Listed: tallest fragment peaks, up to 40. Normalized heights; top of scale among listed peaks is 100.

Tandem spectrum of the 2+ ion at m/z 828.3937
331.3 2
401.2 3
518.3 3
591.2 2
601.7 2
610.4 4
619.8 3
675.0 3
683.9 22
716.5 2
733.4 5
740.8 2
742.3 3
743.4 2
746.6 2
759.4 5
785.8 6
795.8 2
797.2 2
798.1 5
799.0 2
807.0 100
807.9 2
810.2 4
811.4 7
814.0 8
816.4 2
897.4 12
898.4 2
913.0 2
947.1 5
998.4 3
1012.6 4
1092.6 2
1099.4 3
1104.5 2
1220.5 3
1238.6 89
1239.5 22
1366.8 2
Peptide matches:
1) (carb)-FVKPEDSYEELEK 85%
Modified residues: carbamylation on the N-terminus | Chemical formula: C74H110N16O27 | Monoisotopic mass: 1654.7726 Da | Precursor error: +0.1 ppm | Matched intensity: 50% | Organism: Bacillus subtilis | Measured neutral mass: 1654.773 Da
Peaks accounted for:
401.2 b3-NH3+
518.3 y4+
619.8 y10++
683.9 y11++
733.4 y12++
742.3 b6-NH3+
759.4 b6+
897.4 y7+
898.4 y7+ isotope
1012.6 y8+
1220.5 y10-H2O+
1238.6 y10+
1239.5 y10+ isotope
1366.8 y11+

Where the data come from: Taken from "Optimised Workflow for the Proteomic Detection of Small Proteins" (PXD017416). Species of origin: Bacillus subtilis subsp. subtilis str. 168. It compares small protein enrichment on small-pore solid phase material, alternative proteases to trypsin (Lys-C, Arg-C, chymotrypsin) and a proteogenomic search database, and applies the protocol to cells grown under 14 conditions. Enzymatic digestion was performed using trypsin. Fragmentation technique: CID. Fragment masses are of low resolution, good to about 0.5 m/z.